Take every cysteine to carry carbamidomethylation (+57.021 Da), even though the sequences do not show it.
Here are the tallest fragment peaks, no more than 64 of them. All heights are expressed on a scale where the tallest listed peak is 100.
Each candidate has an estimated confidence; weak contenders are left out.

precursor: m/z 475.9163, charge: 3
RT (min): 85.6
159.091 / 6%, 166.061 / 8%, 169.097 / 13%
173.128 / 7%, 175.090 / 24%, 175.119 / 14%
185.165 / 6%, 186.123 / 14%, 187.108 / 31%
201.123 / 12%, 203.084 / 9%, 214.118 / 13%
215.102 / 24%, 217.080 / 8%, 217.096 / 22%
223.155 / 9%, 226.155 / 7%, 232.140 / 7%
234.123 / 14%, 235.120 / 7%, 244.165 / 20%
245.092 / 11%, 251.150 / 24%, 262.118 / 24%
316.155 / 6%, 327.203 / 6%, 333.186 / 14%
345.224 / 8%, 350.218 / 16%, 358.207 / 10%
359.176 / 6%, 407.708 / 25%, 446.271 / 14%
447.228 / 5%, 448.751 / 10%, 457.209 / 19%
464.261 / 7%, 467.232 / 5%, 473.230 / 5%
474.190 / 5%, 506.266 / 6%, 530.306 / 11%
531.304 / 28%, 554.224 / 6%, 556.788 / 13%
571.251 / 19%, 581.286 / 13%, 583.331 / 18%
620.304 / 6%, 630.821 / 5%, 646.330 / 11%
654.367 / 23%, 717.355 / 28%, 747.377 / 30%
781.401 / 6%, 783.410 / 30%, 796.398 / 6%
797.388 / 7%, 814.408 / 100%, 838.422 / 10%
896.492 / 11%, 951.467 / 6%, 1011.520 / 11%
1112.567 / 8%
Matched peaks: 187.108 (a2); 783.410 (y7); 215.102 (b2); 654.367 (y6); 583.331 (y5); 175.119 (y1); 446.271 (y4); 333.186 (y3); 556.788 (y10^2); 1011.520 (y9); 896.492 (y8); 448.751 (y8^2); 1112.567 (y10); 506.266 (y9^2)
Best match: VDVTDIEAHLGTR (prob. 0.99)
PTMs: none
Elemental formula: C60H100N18O22
Share of listed intensity explained: 25%
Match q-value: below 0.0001
Observed mass: 1424.727 Da
Apparently also in the isolation window: FNVLHPPFDNPK (3+), giving 244.165 (y2); 262.118 (b2); 358.207 (y3); 620.304 (y5); 717.355 (y6); 814.408 (y7); 951.467 (y8)

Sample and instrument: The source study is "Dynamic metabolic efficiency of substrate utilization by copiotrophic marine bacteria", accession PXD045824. Organisms in this study: Alteromonas macleodii and Ruegeria pomeroyi DSS-3. Experimental condition: strain: DSS-3; material: cells; medium: acetate. Digestion enzyme: trypsin. Instrument used: Orbitrap Fusion.